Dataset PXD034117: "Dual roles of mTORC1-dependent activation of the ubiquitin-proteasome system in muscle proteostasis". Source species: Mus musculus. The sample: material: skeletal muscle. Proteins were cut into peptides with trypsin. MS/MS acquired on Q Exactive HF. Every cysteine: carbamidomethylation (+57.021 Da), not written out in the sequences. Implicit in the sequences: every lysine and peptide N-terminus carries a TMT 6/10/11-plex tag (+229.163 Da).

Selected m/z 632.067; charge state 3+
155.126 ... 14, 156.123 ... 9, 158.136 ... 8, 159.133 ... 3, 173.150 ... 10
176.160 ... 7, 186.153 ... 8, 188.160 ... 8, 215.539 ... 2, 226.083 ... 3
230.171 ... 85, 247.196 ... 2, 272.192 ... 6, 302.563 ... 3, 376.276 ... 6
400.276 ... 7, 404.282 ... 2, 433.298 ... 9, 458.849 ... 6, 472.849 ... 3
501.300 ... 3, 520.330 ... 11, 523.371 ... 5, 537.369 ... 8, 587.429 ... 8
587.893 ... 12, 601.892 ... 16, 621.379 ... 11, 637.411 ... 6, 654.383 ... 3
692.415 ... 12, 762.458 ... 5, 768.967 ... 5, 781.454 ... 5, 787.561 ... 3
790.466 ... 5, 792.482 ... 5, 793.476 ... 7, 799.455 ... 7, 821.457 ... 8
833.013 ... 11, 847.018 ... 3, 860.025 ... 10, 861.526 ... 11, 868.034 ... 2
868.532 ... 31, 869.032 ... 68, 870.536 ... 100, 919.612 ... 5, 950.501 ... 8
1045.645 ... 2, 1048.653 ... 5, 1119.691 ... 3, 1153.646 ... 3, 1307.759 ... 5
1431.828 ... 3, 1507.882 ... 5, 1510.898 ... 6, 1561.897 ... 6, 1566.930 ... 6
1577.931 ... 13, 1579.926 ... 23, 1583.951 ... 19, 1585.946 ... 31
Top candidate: KKEEATSGK [0.99]
PTMs: only the fixed ones; Share of listed intensity explained: 28%; Bond coverage: 8 of 8; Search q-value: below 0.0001; Neutral mass: 1893.179 Da; Residues the ladder does not order: none
Ions assigned:
y1 376.276
y2 433.298
y3 520.330
y4 621.379
y5 692.415
y6 821.457
y7 950.501
y8 1307.759
y8^2 654.383
b1 587.429
b2^2 472.849
b3^2 537.369
b4^2 601.892
b5^2 637.411
tag ion 230.171